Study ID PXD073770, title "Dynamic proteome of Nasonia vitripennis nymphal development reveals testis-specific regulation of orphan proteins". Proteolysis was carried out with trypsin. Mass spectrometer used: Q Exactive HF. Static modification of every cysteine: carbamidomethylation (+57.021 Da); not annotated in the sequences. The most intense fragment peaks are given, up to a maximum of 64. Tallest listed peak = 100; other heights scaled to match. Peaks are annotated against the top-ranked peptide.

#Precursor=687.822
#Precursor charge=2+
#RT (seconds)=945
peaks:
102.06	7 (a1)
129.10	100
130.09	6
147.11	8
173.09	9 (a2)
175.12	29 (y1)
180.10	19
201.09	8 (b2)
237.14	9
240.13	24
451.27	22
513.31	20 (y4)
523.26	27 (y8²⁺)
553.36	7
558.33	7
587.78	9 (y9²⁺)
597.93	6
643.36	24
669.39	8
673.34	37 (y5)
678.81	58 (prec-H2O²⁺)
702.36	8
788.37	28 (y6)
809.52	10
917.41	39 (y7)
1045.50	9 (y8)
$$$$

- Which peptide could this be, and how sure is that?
  EAEKEDCPQIR
Certainty: high, 99%

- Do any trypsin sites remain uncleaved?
  Cleavage did not occur after K4; the total is 1.

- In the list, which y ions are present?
  y1, y4, y5, y6, y7, y8 and y9.

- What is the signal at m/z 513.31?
  For m/z 513.31, the assignment is y4: the last 4 residues (PQIR), charge 1+.

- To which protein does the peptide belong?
  N-acetyltransferase domain-containing protein (A0A7M7HGU6), residues 20 to 30.